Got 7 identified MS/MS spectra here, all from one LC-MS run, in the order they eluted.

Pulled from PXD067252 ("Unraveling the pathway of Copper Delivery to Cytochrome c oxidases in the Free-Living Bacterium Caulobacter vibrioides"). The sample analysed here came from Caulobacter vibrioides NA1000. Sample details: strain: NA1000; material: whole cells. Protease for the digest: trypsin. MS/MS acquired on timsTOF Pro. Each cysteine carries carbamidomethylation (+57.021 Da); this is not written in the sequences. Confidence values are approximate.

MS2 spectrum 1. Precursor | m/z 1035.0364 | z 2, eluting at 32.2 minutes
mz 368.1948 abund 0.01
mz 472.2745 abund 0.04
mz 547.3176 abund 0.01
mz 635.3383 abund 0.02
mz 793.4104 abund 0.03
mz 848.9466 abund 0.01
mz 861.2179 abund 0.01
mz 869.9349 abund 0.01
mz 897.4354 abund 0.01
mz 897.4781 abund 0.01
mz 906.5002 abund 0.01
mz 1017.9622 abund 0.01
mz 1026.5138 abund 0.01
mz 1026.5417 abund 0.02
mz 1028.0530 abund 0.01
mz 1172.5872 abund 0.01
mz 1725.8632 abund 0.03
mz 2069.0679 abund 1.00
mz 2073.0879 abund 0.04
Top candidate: GSVVAANGQLHEISAYPVEK (good, 90%)
Assigned peaks:
mz 368.1948 abund 0.01 (?)
mz 472.2745 abund 0.04 (y_4)
mz 547.3176 abund 0.01 (?)
mz 635.3383 abund 0.02 (y_5)
mz 793.4104 abund 0.03 (y_7)
mz 848.9466 abund 0.01 (?)
mz 861.2179 abund 0.01 (?)
mz 869.9349 abund 0.01 (?)
mz 897.4354 abund 0.01 (?)
mz 897.4781 abund 0.01 (b_10)
mz 906.5002 abund 0.01 (y_8)
mz 1017.9622 abund 0.01 (?)
mz 1026.5138 abund 0.01 (prec-NH3++)
mz 1026.5417 abund 0.02 (?)
mz 1028.0530 abund 0.01 (?)
mz 1172.5872 abund 0.01 (y_10)
mz 1725.8632 abund 0.03 (?)
mz 2069.0679 abund 1.00 (prec)
mz 2073.0879 abund 0.04 (?)

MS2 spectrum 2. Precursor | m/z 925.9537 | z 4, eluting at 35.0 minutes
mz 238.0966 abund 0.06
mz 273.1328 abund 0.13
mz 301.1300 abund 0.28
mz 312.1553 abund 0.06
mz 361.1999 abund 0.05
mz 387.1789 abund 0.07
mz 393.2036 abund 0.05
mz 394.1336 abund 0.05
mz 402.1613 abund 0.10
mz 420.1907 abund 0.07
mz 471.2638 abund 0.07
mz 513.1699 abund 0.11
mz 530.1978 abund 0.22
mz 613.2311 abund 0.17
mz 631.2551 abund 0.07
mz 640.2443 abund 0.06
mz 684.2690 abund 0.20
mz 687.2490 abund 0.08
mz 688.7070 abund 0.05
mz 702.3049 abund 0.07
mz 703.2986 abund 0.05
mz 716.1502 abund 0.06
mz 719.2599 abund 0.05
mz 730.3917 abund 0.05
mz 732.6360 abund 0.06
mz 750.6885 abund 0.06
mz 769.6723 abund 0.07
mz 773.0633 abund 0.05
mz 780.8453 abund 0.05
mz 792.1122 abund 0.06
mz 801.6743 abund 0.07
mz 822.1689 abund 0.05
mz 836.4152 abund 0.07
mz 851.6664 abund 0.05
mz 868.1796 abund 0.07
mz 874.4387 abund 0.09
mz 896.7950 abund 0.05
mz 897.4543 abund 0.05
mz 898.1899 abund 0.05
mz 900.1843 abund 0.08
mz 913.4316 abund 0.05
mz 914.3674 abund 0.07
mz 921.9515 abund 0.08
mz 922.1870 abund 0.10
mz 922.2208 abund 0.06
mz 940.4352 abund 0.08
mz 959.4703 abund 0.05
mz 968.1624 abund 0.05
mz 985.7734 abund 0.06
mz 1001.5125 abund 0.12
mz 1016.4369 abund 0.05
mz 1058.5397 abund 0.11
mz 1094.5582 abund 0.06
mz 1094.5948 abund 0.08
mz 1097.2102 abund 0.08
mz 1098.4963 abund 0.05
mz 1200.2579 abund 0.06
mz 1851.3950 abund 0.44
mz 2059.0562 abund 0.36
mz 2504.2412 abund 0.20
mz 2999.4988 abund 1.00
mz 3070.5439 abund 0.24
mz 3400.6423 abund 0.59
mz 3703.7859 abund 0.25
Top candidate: NWNDTAPDVAIGMEGAPGHQASSLKPDGALKPQGDR (good, 90%)
Assigned peaks:
mz 238.0966 abund 0.06 (?)
mz 273.1328 abund 0.13 (a_2)
mz 301.1300 abund 0.28 (b_2)
mz 312.1553 abund 0.06 (int. PDV)
mz 361.1999 abund 0.05 (?)
mz 387.1789 abund 0.07 (a_3)
mz 393.2036 abund 0.05 (?)
mz 394.1336 abund 0.05 (?)
mz 402.1613 abund 0.10 (int. NDTA)
mz 420.1907 abund 0.07 (?)
mz 471.2638 abund 0.07 (y_9++)
mz 513.1699 abund 0.11 (b_4-NH3)
mz 530.1978 abund 0.22 (b_4)
mz 613.2311 abund 0.17 (b_5-H2O)
mz 631.2551 abund 0.07 (b_5)
mz 640.2443 abund 0.06 (?)
mz 684.2690 abund 0.20 (b_6-H2O)
mz 687.2490 abund 0.08 (?)
mz 688.7070 abund 0.05 (?)
mz 702.3049 abund 0.07 (?)
mz 703.2986 abund 0.05 (?)
mz 716.1502 abund 0.06 (?)
mz 719.2599 abund 0.05 (?)
mz 730.3917 abund 0.05 (?)
mz 732.6360 abund 0.06 (?)
mz 750.6885 abund 0.06 (?)
mz 769.6723 abund 0.07 (?)
mz 773.0633 abund 0.05 (?)
mz 780.8453 abund 0.05 (?)
mz 792.1122 abund 0.06 (?)
mz 801.6743 abund 0.07 (?)
mz 822.1689 abund 0.05 (?)
mz 836.4152 abund 0.07 (?)
mz 851.6664 abund 0.05 (?)
mz 868.1796 abund 0.07 (?)
mz 874.4387 abund 0.09 (?)
mz 896.7950 abund 0.05 (y_27+++)
mz 897.4543 abund 0.05 (?)
mz 898.1899 abund 0.05 (?)
mz 900.1843 abund 0.08 (?)
mz 913.4316 abund 0.05 (?)
mz 914.3674 abund 0.07 (b_8)
mz 921.9515 abund 0.08 (?)
mz 922.1870 abund 0.10 (?)
mz 922.2208 abund 0.06 (?)
mz 940.4352 abund 0.08 (?)
mz 959.4703 abund 0.05 (?)
mz 968.1624 abund 0.05 (y_29+++)
mz 985.7734 abund 0.06 (?)
mz 1001.5125 abund 0.12 (?)
mz 1016.4369 abund 0.05 (?)
mz 1058.5397 abund 0.11 (?)
mz 1094.5582 abund 0.06 (?)
mz 1094.5948 abund 0.08 (?)
mz 1097.2102 abund 0.08 (?)
mz 1098.4963 abund 0.05 (?)
mz 1200.2579 abund 0.06 (?)
mz 1851.3950 abund 0.44 (?)
mz 2059.0562 abund 0.36 (y_20)
mz 2504.2412 abund 0.20 (y_25)
mz 2999.4988 abund 1.00 (y_30)
mz 3070.5439 abund 0.24 (y_31)
mz 3400.6423 abund 0.59 (y_34)
mz 3703.7859 abund 0.25 (?)

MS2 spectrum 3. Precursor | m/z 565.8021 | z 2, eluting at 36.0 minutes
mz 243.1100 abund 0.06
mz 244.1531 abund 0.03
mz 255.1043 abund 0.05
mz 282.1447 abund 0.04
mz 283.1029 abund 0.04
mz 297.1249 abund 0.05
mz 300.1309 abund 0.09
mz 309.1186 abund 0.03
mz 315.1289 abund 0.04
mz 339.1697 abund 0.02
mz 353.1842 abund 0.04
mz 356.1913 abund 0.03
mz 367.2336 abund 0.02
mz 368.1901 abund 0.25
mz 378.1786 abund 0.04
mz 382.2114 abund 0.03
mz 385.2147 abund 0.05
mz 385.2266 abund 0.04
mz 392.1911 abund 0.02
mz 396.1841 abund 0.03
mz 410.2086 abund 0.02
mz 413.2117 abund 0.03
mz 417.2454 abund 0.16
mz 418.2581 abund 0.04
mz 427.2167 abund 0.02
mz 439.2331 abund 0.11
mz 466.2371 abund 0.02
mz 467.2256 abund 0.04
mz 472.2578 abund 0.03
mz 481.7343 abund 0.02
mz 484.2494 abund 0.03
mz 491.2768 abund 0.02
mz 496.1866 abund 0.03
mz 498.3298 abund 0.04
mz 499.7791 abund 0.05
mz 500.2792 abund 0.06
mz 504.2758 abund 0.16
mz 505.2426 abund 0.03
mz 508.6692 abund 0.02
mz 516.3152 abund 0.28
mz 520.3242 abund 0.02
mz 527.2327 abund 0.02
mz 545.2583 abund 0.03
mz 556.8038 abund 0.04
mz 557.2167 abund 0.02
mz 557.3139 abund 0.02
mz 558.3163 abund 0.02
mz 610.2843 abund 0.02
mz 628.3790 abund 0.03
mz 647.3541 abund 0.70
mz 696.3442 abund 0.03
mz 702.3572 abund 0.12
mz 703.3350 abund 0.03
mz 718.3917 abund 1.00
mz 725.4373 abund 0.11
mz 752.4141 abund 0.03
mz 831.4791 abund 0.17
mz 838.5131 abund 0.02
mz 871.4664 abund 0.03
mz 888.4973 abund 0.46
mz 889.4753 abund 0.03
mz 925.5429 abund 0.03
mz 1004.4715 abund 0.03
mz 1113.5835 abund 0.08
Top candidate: GGQGLAMVLER (firm, 99%)
Assigned peaks:
mz 243.1100 abund 0.06 (b_3)
mz 244.1531 abund 0.03 (?)
mz 255.1043 abund 0.05 (?)
mz 282.1447 abund 0.04 (?)
mz 283.1029 abund 0.04 (b_4-NH3)
mz 297.1249 abund 0.05 (?)
mz 300.1309 abund 0.09 (b_4)
mz 309.1186 abund 0.03 (?)
mz 315.1289 abund 0.04 (?)
mz 339.1697 abund 0.02 (?)
mz 353.1842 abund 0.04 (?)
mz 356.1913 abund 0.03 (int. GQGL)
mz 367.2336 abund 0.02 (?)
mz 368.1901 abund 0.25 (?)
mz 378.1786 abund 0.04 (?)
mz 382.2114 abund 0.03 (?)
mz 385.2147 abund 0.05 (?)
mz 385.2266 abund 0.04 (?)
mz 392.1911 abund 0.02 (?)
mz 396.1841 abund 0.03 (b_5-NH3)
mz 410.2086 abund 0.02 (?)
mz 413.2117 abund 0.03 (b_5)
mz 417.2454 abund 0.16 (y_3)
mz 418.2581 abund 0.04 (?)
mz 427.2167 abund 0.02 (?)
mz 439.2331 abund 0.11 (?)
mz 466.2371 abund 0.02 (b_6-H2O)
mz 467.2256 abund 0.04 (b_6-NH3)
mz 472.2578 abund 0.03 (?)
mz 481.7343 abund 0.02 (?)
mz 484.2494 abund 0.03 (b_6)
mz 491.2768 abund 0.02 (?)
mz 496.1866 abund 0.03 (?)
mz 498.3298 abund 0.04 (?)
mz 499.7791 abund 0.05 (y_9-H2O++)
mz 500.2792 abund 0.06 (y_9-H2O++ isotope)
mz 504.2758 abund 0.16 (?)
mz 505.2426 abund 0.03 (?)
mz 508.6692 abund 0.02 (?)
mz 516.3152 abund 0.28 (y_4)
mz 520.3242 abund 0.02 (?)
mz 527.2327 abund 0.02 (?)
mz 545.2583 abund 0.03 (?)
mz 556.8038 abund 0.04 (prec-H2O++)
mz 557.2167 abund 0.02 (?)
mz 557.3139 abund 0.02 (?)
mz 558.3163 abund 0.02 (?)
mz 610.2843 abund 0.02 (?)
mz 628.3790 abund 0.03 (?)
mz 647.3541 abund 0.70 (y_5)
mz 696.3442 abund 0.03 (b_8-H2O)
mz 702.3572 abund 0.12 (?)
mz 703.3350 abund 0.03 (?)
mz 718.3917 abund 1.00 (y_6)
mz 725.4373 abund 0.11 (?)
mz 752.4141 abund 0.03 (?)
mz 831.4791 abund 0.17 (y_7)
mz 838.5131 abund 0.02 (?)
mz 871.4664 abund 0.03 (y_8-NH3)
mz 888.4973 abund 0.46 (y_8)
mz 889.4753 abund 0.03 (?)
mz 925.5429 abund 0.03 (?)
mz 1004.4715 abund 0.03 (?)
mz 1113.5835 abund 0.08 (?)

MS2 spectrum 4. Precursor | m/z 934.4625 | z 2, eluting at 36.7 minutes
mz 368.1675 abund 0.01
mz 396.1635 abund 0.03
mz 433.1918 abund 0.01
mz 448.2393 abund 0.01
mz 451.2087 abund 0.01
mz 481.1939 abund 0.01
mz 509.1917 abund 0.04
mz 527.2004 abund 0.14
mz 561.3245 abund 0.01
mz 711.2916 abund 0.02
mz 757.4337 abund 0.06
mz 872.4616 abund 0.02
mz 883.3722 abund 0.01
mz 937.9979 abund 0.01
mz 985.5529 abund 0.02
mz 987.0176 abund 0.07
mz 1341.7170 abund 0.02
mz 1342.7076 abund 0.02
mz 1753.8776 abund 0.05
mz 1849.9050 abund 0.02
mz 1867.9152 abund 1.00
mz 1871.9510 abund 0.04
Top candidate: GGHGSMPSATIDPVLMAAR (firm, 99%)
Assigned peaks:
mz 368.1675 abund 0.01 (a_5)
mz 396.1635 abund 0.03 (b_5)
mz 433.1918 abund 0.01 (b_10-H2O++)
mz 448.2393 abund 0.01 (y_4)
mz 451.2087 abund 0.01 (?)
mz 481.1939 abund 0.01 (?)
mz 509.1917 abund 0.04 (b_6-H2O)
mz 527.2004 abund 0.14 (b_6)
mz 561.3245 abund 0.01 (y_5)
mz 711.2916 abund 0.02 (b_8)
mz 757.4337 abund 0.06 (y_7)
mz 872.4616 abund 0.02 (y_8)
mz 883.3722 abund 0.01 (b_10)
mz 937.9979 abund 0.01 (?)
mz 985.5529 abund 0.02 (y_9)
mz 987.0176 abund 0.07 (?)
mz 1341.7170 abund 0.02 (y_13)
mz 1342.7076 abund 0.02 (?)
mz 1753.8776 abund 0.05 (y_17)
mz 1849.9050 abund 0.02 (?)
mz 1867.9152 abund 1.00 (prec)
mz 1871.9510 abund 0.04 (?)

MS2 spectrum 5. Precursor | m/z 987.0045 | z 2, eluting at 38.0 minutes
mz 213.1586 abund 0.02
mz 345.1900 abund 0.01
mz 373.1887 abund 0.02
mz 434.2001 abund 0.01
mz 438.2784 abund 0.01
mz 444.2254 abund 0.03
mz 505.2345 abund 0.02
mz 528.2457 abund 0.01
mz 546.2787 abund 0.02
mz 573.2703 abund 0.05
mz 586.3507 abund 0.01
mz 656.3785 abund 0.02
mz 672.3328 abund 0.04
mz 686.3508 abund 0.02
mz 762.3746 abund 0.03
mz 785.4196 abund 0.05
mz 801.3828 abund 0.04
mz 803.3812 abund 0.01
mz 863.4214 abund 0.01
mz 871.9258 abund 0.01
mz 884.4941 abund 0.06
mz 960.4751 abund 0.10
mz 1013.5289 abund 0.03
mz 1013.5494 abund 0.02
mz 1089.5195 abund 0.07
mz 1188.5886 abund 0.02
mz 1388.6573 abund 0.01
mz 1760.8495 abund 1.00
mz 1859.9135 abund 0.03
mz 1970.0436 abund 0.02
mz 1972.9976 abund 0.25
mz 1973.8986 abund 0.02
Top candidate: IVPGAFAEVEPTGSLADSGR (firm, 99%)
Assigned peaks:
mz 213.1586 abund 0.02 (b_2)
mz 345.1900 abund 0.01 (?)
mz 373.1887 abund 0.02 (int. PGAF)
mz 434.2001 abund 0.01 (y_4)
mz 438.2784 abund 0.01 (?)
mz 444.2254 abund 0.03 (int. PGAFA)
mz 505.2345 abund 0.02 (y_5)
mz 528.2457 abund 0.01 (?)
mz 546.2787 abund 0.02 (?)
mz 573.2703 abund 0.05 (int. PGAFAE)
mz 586.3507 abund 0.01 (?)
mz 656.3785 abund 0.02 (b_7)
mz 672.3328 abund 0.04 (?)
mz 686.3508 abund 0.02 (?)
mz 762.3746 abund 0.03 (y_8)
mz 785.4196 abund 0.05 (b_8)
mz 801.3828 abund 0.04 (?)
mz 803.3812 abund 0.01 (?)
mz 863.4214 abund 0.01 (y_9)
mz 871.9258 abund 0.01 (y_18-H2O++)
mz 884.4941 abund 0.06 (b_9)
mz 960.4751 abund 0.10 (y_10)
mz 1013.5289 abund 0.03 (b_10)
mz 1013.5494 abund 0.02 (?)
mz 1089.5195 abund 0.07 (y_11)
mz 1188.5886 abund 0.02 (y_12)
mz 1388.6573 abund 0.01 (y_14)
mz 1760.8495 abund 1.00 (y_18)
mz 1859.9135 abund 0.03 (y_19)
mz 1970.0436 abund 0.02 (?)
mz 1972.9976 abund 0.25 (prec)
mz 1973.8986 abund 0.02 (?)

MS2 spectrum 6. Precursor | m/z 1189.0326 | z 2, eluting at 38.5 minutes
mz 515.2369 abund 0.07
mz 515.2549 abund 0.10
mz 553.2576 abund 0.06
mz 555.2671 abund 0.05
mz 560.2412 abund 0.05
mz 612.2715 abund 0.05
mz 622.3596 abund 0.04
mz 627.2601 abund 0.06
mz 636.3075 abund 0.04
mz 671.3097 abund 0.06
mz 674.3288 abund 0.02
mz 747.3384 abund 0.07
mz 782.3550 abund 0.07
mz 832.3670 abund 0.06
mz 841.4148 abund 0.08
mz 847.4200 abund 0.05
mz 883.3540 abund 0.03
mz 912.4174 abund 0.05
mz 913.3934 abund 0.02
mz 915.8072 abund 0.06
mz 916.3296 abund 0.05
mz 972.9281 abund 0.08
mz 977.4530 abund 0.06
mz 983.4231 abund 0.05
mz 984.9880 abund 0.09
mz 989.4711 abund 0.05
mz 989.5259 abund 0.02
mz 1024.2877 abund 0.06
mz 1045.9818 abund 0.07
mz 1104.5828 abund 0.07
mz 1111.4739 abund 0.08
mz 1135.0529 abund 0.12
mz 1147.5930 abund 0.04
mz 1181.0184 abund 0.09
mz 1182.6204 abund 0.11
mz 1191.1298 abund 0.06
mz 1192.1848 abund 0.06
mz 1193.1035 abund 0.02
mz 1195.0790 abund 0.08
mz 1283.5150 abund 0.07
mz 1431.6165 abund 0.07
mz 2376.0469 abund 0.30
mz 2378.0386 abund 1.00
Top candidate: DATVQMTTVFGDGAADQGGGFM[Oxidation]GK (good, 90%)
Assigned peaks:
mz 515.2369 abund 0.07 (?)
mz 515.2549 abund 0.10 (b_5)
mz 553.2576 abund 0.06 (?)
mz 555.2671 abund 0.05 (y_5)
mz 560.2412 abund 0.05 (?)
mz 612.2715 abund 0.05 (y_6)
mz 622.3596 abund 0.04 (?)
mz 627.2601 abund 0.06 (?)
mz 636.3075 abund 0.04 (?)
mz 671.3097 abund 0.06 (?)
mz 674.3288 abund 0.02 (?)
mz 747.3384 abund 0.07 (b_7)
mz 782.3550 abund 0.07 (?)
mz 832.3670 abund 0.06 (?)
mz 841.4148 abund 0.08 (?)
mz 847.4200 abund 0.05 (?)
mz 883.3540 abund 0.03 (?)
mz 912.4174 abund 0.05 (?)
mz 913.3934 abund 0.02 (?)
mz 915.8072 abund 0.06 (?)
mz 916.3296 abund 0.05 (?)
mz 972.9281 abund 0.08 (?)
mz 977.4530 abund 0.06 (?)
mz 983.4231 abund 0.05 (y_10)
mz 984.9880 abund 0.09 (?)
mz 989.4711 abund 0.05 (?)
mz 989.5259 abund 0.02 (?)
mz 1024.2877 abund 0.06 (?)
mz 1045.9818 abund 0.07 (?)
mz 1104.5828 abund 0.07 (?)
mz 1111.4739 abund 0.08 (y_12)
mz 1135.0529 abund 0.12 (?)
mz 1147.5930 abund 0.04 (?)
mz 1181.0184 abund 0.09 (?)
mz 1182.6204 abund 0.11 (?)
mz 1191.1298 abund 0.06 (?)
mz 1192.1848 abund 0.06 (?)
mz 1193.1035 abund 0.02 (?)
mz 1195.0790 abund 0.08 (?)
mz 1283.5150 abund 0.07 (y_14)
mz 1431.6165 abund 0.07 (?)
mz 2376.0469 abund 0.30 (?)
mz 2378.0386 abund 1.00 (?)

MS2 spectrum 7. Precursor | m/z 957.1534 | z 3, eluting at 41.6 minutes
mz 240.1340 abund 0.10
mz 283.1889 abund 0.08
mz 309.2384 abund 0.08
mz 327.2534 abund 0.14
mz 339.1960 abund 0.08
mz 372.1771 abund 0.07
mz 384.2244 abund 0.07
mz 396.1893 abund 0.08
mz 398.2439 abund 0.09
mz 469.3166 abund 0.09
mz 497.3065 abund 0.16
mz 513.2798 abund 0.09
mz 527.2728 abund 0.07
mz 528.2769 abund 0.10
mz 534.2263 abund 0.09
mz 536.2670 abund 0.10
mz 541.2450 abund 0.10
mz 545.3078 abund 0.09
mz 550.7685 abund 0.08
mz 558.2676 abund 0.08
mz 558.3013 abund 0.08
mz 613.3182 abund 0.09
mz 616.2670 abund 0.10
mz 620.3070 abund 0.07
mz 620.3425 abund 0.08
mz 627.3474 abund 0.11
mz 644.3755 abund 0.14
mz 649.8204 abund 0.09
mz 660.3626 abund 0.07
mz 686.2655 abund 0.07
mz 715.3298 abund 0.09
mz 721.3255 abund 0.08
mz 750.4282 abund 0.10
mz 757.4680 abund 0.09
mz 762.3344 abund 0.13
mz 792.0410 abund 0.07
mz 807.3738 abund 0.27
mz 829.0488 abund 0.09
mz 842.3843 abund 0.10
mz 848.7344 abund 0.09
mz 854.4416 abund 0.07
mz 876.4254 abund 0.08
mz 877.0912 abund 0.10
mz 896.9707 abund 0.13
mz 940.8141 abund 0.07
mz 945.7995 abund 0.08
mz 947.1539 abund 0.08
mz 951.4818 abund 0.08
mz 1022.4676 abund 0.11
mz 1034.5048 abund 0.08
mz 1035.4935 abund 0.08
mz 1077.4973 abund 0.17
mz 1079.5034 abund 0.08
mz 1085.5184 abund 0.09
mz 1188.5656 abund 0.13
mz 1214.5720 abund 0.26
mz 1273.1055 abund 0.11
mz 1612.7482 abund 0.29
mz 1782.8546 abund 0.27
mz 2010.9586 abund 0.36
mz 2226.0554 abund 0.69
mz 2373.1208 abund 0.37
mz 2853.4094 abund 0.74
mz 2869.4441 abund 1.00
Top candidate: ILVNGFGTGVEVAPAMVHGGPFPSTSDGR (good, 90%)
Assigned peaks:
mz 240.1340 abund 0.10 (int. APA)
mz 283.1889 abund 0.08 (?)
mz 309.2384 abund 0.08 (?)
mz 327.2534 abund 0.14 (?)
mz 339.1960 abund 0.08 (?)
mz 372.1771 abund 0.07 (?)
mz 384.2244 abund 0.07 (int. LVNG)
mz 396.1893 abund 0.08 (?)
mz 398.2439 abund 0.09 (?)
mz 469.3166 abund 0.09 (?)
mz 497.3065 abund 0.16 (b_5)
mz 513.2798 abund 0.09 (?)
mz 527.2728 abund 0.07 (?)
mz 528.2769 abund 0.10 (?)
mz 534.2263 abund 0.09 (?)
mz 536.2670 abund 0.10 (int. PAMVH)
mz 541.2450 abund 0.10 (?)
mz 545.3078 abund 0.09 (?)
mz 550.7685 abund 0.08 (?)
mz 558.2676 abund 0.08 (?)
mz 558.3013 abund 0.08 (?)
mz 613.3182 abund 0.09 (?)
mz 616.2670 abund 0.10 (?)
mz 620.3070 abund 0.07 (?)
mz 620.3425 abund 0.08 (?)
mz 627.3474 abund 0.11 (b_6-NH3)
mz 644.3755 abund 0.14 (b_6)
mz 649.8204 abund 0.09 (?)
mz 660.3626 abund 0.07 (?)
mz 686.2655 abund 0.07 (?)
mz 715.3298 abund 0.09 (?)
mz 721.3255 abund 0.08 (?)
mz 750.4282 abund 0.10 (?)
mz 757.4680 abund 0.09 (?)
mz 762.3344 abund 0.13 (?)
mz 792.0410 abund 0.07 (?)
mz 807.3738 abund 0.27 (?)
mz 829.0488 abund 0.09 (?)
mz 842.3843 abund 0.10 (?)
mz 848.7344 abund 0.09 (y_26+++)
mz 854.4416 abund 0.07 (?)
mz 876.4254 abund 0.08 (?)
mz 877.0912 abund 0.10 (?)
mz 896.9707 abund 0.13 (b_18++)
mz 940.8141 abund 0.07 (?)
mz 945.7995 abund 0.08 (?)
mz 947.1539 abund 0.08 (?)
mz 951.4818 abund 0.08 (?)
mz 1022.4676 abund 0.11 (?)
mz 1034.5048 abund 0.08 (y_21++)
mz 1035.4935 abund 0.08 (?)
mz 1077.4973 abund 0.17 (y_11)
mz 1079.5034 abund 0.08 (?)
mz 1085.5184 abund 0.09 (?)
mz 1188.5656 abund 0.13 (?)
mz 1214.5720 abund 0.26 (?)
mz 1273.1055 abund 0.11 (?)
mz 1612.7482 abund 0.29 (y_16)
mz 1782.8546 abund 0.27 (y_18)
mz 2010.9586 abund 0.36 (y_20)
mz 2226.0554 abund 0.69 (y_23)
mz 2373.1208 abund 0.37 (y_24)
mz 2853.4094 abund 0.74 (?)
mz 2869.4441 abund 1.00 (?)